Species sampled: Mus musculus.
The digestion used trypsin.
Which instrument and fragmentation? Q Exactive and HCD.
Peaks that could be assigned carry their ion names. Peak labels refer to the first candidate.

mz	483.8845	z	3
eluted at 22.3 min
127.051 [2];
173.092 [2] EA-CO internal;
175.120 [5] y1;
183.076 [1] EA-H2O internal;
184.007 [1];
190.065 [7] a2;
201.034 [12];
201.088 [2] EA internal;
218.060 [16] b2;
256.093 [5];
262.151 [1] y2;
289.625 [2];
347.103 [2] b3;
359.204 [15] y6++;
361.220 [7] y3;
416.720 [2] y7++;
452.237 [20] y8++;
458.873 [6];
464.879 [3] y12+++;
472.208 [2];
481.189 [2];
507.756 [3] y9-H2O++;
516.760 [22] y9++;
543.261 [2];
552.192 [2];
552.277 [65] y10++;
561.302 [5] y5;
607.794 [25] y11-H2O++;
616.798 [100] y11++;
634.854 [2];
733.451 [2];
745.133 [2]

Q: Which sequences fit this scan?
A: GC[Carbamidomethyl]EAEADRAEVSR, very strong, 99%